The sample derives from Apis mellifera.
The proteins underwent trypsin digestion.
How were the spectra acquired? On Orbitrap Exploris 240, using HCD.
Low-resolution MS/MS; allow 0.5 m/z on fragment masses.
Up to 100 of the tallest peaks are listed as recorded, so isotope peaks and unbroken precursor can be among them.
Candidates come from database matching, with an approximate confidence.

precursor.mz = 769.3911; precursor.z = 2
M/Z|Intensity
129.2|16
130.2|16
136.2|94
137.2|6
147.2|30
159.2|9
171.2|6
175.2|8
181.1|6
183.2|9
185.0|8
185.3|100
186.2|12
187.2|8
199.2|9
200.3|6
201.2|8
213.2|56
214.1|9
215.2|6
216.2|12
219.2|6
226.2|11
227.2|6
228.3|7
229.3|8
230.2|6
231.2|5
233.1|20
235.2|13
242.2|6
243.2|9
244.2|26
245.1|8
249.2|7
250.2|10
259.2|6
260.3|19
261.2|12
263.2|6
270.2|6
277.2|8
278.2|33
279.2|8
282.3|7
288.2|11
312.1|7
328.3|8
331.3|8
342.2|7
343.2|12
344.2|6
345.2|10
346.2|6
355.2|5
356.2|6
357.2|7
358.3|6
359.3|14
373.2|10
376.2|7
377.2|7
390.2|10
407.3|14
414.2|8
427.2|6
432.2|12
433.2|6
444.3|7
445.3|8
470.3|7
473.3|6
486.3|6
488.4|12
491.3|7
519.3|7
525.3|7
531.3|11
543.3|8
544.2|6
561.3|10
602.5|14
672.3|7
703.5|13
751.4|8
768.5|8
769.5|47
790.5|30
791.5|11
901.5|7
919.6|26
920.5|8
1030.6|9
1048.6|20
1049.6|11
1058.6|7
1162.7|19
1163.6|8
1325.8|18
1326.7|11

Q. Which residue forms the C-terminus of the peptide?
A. Lysine [K].

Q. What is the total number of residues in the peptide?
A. 13 residues long.

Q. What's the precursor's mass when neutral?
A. In daltons, 1536.768, from (m/z − 1.00728) × 2.

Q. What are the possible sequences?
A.
1) LVYNEESTNEVIK (99%)

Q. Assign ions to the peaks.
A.
y1-H2O: 129.2
y1-NH3: 130.2
imm Y: 136.2
y1: 147.2
a2: 185.3
b2: 213.2
y2-H2O: 242.2
y2-NH3: 243.2
y2: 260.3
y3-NH3: 342.2
y3: 359.3
b3: 376.2
y4-H2O: 470.3
b4-NH3: 473.3
y4: 488.4
y5: 602.5
y6: 703.5
y7: 790.5
y7 isotope: 791.5
y8-H2O: 901.5
y8: 919.6
y8 isotope: 920.5
y9-H2O: 1030.6
y9: 1048.6
y9 isotope: 1049.6
y10: 1162.7
y10 isotope: 1163.6
y11: 1325.8
y11 isotope: 1326.7

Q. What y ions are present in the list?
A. y1, y2, y3, y4, y5, y6, y7, y8, y9, y10 and y11.

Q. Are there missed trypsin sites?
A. Zero missed sites.